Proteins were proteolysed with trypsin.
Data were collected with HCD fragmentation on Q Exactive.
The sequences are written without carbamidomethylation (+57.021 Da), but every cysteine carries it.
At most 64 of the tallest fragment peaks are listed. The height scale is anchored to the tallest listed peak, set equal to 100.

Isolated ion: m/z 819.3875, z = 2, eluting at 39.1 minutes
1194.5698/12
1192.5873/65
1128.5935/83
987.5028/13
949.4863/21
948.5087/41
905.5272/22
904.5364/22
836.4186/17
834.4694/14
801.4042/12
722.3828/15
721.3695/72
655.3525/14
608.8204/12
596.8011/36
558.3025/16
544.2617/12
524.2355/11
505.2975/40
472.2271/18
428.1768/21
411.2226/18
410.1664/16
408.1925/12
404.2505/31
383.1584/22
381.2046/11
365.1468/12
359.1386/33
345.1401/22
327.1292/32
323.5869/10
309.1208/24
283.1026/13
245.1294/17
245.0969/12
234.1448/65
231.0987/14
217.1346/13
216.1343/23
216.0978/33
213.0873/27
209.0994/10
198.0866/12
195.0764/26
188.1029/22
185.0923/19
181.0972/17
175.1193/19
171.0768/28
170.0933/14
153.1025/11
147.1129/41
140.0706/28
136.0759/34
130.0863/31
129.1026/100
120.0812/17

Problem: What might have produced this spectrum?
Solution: ETNTPM(ox)NISETGISK, 0.99

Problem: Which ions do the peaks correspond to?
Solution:
129.1026  y1-H2O
1128.5935  y11-CH4SO
721.3695  y7
1192.5873  y11
234.1448  y2
948.5087  y9
147.1129  y1
505.2975  y5
596.8011  y11++
359.1386  int PM(ox)N
327.1292  b3-H2O
404.2505  y4
130.0863  y1-NH3
213.0873  b2-H2O
216.1343  y2-H2O
345.1401  b3
428.1768  b4-H2O
231.0987  b2

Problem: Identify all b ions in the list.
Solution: b2 and b3.

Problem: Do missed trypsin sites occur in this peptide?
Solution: Count: 0.

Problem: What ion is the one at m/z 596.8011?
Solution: The ion y11++ gives the peak at m/z 596.8011; it corresponds to the last 11 residues (PMNISETGISK), charge 2+.

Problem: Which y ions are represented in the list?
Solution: y1, y2, y4, y5, y7, y9 and y11.